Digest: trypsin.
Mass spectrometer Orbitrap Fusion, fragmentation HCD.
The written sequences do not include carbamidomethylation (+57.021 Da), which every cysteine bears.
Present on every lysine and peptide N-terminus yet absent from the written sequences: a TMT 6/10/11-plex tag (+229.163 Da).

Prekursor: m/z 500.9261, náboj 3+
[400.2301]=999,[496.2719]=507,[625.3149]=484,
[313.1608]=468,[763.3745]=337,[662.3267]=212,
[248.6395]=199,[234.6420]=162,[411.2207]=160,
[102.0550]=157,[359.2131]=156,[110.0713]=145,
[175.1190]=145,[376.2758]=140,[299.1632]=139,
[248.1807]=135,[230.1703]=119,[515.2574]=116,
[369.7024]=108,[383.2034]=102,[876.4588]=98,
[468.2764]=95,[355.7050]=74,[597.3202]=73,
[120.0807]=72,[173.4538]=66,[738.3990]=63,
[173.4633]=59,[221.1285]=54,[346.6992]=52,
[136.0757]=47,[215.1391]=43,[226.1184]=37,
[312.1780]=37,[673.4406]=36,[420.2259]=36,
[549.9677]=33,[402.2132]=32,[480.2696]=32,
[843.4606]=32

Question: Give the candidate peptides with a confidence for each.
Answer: EHELTFDPQR [99%]

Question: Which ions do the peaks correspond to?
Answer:
mz,ion
175.1190,y1+ +R
400.2301,y3+ +PQ
515.2574,y4+ +D
662.3267,y5+ +F
763.3745,y6+ +T
876.4588,y7+ +L
359.2131,b1+ +E
496.2719,b2+ +H
248.6395,b2++
625.3149,b3+ +E
313.1608,b3++
738.3990,b4+ +L
369.7024,b4++
420.2259,b5++ +T
383.2034,y3-NH3+
411.2207,b5-H2O++
468.2764,a2+
597.3202,a3+
215.1391,int. LT
226.1184,int. PQ
102.0550,E immonium
110.0713,H immonium
120.0807,F immonium
230.1703,tag ion

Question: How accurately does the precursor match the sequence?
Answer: By calculation the m/z is 500.9263, which means an error of -0.4 ppm.